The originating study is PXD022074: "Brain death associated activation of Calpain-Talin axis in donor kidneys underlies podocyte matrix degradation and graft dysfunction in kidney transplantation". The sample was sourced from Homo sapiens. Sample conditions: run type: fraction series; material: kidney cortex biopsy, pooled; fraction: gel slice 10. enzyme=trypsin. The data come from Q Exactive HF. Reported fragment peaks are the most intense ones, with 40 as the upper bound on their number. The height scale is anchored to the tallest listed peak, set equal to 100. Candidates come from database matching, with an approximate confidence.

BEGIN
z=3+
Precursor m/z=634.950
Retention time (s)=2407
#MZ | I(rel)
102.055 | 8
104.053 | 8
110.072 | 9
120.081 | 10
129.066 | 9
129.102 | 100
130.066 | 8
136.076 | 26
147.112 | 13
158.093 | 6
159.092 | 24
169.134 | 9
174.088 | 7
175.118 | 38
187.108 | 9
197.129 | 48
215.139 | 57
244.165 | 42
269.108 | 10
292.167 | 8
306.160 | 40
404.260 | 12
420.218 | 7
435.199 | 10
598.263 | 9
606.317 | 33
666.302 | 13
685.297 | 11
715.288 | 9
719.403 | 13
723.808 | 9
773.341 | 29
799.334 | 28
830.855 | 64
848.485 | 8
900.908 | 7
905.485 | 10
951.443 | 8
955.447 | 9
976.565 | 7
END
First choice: EIDVDRSGTMNSYEMR (very strong, 99%)
Modified residues: none
Matched intensity: 48%
Bond coverage: 10 of 15
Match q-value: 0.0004
Organism: Homo sapiens
Observed mass: 1901.828 Da
Residues the ladder does not order: E1-I2, R6-M10
Fragment ions:
102.06 a1
104.05 immonium M
136.08 immonium Y
158.09 y1-NH3
175.12 y1
215.14 a2
306.16 y2
435.20 y3
598.26 y4
666.30 y11++
685.30 y5
715.29 y12-NH3++
723.81 y12++
773.34 y13++
799.33 y6
830.86 y14++
955.45 b9-H2O
Another precursor seems to contribute: MHEDINEEWISDKTR (3+), giving b2 269.11, y3 404.26, y5 606.32, y6 719.40, y7 905.49